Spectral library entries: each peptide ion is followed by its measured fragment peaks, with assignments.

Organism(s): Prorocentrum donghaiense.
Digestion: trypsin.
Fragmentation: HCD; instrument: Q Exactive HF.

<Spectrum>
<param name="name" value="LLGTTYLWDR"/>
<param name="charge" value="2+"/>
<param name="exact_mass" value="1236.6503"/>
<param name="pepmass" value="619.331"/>
<moz>104.05 112.38 112.39 120.08 129.10 130.06 130.09 136.08 147.11 155.08 157.13 158.09 159.08 159.09 169.13 171.11 175.12 183.15 185.09 185.13 185.16 197.13 199.18 207.11 211.14 217.14 226.15 227.17 235.11 237.12 242.11 254.15 265.12 271.17 273.12 278.15 284.20 290.14 304.38 325.22 348.14 442.17 459.20 476.22 518.26 544.34 558.32 589.31 659.37 752.37 758.44 853.42 867.41 871.52 954.46 966.48 967.46 993.48 1011.49 1011.73 1026.61 1040.46 1106.56 1124.58</moz>
<intensity>17 2 2 30 23 9 4 9 8 5 4 2 5 5 13 4 44 13 2 2 2 5 100 7 6 6 4 28 6 2 5 8 2 2 2 4 8 6 4 9 5 2 5 14 2 2 5 17 2 18 7 24 5 5 8 2 2 11 88 2 2 6 2 13</intensity>
<assignment>"" "" "" "" "" "" "" "immonium Y" "" "" "" "y1-NH3" "internal-GT" "immonium W" "" "internal-LG" "y1" "" "" "" "" "" "a2" "" "" "" "" "b2" "" "internal-TY-CO" "" "" "internal-TY" "" "y2-NH3" "" "b3" "y2" "" "" "" "" "y3-NH3" "y3" "" "" "" "y4" "" "y5" "" "y6" "" "" "y7" "" "" "y8-H2O" "y8" "" "" "" "y9-H2O" "y9"</assignment>
</Spectrum>
How sure: 99%